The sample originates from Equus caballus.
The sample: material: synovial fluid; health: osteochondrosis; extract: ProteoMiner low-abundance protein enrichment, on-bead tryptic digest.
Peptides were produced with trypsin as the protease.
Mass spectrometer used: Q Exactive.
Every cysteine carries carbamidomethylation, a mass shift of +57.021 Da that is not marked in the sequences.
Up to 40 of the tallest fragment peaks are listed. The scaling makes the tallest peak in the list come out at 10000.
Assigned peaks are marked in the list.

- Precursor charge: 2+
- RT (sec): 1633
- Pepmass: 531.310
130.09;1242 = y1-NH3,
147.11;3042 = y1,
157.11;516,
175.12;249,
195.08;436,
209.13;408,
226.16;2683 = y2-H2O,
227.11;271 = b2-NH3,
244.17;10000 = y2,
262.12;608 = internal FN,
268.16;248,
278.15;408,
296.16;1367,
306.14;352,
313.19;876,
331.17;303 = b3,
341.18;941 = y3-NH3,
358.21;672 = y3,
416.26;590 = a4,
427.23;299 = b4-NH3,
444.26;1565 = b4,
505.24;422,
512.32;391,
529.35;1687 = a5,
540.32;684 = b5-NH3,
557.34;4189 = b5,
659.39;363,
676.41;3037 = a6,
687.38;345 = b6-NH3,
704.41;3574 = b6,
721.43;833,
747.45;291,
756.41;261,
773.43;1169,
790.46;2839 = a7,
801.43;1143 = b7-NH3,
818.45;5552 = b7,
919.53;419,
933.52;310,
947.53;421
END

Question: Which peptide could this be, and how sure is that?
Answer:
  RSSLLFNPK 0.99

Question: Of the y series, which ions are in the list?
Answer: y1, y2 and y3.

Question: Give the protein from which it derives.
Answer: Clusterin (CLU, Q29482), residues 214 to 222.

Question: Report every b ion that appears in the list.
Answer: b3, b4, b5, b6 and b7.

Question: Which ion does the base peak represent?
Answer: The peak at m/z 244.17 belongs to y2, i.e. the last 2 residues (PK), charge 1+.